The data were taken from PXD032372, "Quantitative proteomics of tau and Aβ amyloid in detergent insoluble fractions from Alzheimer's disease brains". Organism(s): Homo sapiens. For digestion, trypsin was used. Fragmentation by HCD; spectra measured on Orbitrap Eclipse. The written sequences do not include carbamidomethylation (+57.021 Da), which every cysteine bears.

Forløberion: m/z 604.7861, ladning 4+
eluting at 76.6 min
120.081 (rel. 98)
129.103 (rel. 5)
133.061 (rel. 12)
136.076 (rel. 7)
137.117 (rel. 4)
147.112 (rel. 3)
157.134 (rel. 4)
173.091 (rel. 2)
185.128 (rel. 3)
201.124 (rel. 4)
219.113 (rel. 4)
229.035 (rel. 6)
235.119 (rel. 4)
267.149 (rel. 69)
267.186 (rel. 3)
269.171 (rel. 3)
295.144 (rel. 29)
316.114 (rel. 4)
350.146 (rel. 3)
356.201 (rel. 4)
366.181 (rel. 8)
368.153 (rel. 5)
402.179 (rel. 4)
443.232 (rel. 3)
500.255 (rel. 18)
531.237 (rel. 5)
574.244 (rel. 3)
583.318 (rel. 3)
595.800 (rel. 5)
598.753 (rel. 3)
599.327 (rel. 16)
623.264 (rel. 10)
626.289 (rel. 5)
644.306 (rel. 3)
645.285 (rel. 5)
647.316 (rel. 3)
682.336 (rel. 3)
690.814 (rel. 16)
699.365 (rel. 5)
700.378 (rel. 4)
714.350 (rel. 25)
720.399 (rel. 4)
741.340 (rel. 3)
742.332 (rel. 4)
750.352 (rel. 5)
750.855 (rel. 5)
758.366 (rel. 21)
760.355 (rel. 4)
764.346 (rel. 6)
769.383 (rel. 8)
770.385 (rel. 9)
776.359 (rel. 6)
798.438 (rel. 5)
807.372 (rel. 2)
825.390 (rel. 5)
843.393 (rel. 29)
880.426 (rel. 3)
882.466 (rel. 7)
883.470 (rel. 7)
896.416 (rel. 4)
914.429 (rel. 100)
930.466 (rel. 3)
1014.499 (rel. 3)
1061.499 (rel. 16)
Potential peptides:
1) LATDKNDPHLCDFIETHYLN | 90%
Mass error: -0.5 ppm; Intensity explained: 29%; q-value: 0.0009; Source protein: Ferritin heavy chain (FTH1, P02794); Position in protein: 121-140; Taxon: Homo sapiens; Observed mass: 2415.115 Da; Termini: one end was not made by the enzyme
Peak annotations: 120.08 is imm(F), 758.37 is b7, 690.81 is b12++, 133.06 is y1, 623.26 is internal PHLCD, 136.08 is imm(Y), 764.35 is b13++, 776.36 is y6, 368.15 is internal ETH, 157.13 is a2, 402.18 is internal THY, 185.13 is b2, 647.32 is y5, 741.34 is b7-NH3, 350.15 is internal DPH